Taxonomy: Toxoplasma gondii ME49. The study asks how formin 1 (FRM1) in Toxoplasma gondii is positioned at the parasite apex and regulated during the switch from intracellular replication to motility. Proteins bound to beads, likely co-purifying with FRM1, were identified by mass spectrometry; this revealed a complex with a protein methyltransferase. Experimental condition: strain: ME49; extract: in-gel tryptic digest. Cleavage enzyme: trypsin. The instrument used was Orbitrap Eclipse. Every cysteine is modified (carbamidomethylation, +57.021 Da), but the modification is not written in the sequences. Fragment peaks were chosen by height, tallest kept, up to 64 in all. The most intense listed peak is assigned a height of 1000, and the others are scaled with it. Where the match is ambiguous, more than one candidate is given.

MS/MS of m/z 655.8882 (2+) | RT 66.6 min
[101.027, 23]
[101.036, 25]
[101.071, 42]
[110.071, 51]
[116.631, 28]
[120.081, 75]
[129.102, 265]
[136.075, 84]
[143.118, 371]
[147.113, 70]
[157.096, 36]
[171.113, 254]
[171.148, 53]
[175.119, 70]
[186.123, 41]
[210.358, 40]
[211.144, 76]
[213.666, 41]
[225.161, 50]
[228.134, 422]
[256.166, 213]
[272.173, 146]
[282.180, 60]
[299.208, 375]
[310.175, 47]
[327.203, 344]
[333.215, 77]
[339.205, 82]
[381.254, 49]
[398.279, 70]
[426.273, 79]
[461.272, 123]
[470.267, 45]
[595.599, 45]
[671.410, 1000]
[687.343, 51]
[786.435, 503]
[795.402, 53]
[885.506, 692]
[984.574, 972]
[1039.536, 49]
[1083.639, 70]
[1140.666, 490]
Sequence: AVGVVVDPIQSVK
Probability: 99%
Precursor mass error: +1.0 ppm
Share of listed intensity explained: 85%
Bond coverage: 9 of 12
From protein: Proteasome regulatory subunit (TGME49_269840, A0A125YUB3)
Position in protein: 145-157
Protein's organism: Toxoplasma gondii
Neutral mass: 1309.762 Da
Peak labels: 101.071 = immonium Q, 129.102 = y1-H2O, 143.118 = a2, 147.113 = y1, 157.096 = internal VG, 171.113 = b2, 211.144 = internal PI, 228.134 = b3, 256.166 = internal VGV, 299.208 = a4, 327.203 = b4, 333.215 = y3, 339.205 = internal PIQ, 398.279 = a5, 426.273 = b5, 461.272 = y4, 671.410 = y6, 786.435 = y7, 885.506 = y8, 984.574 = y9, 1083.639 = y10, 1140.666 = y11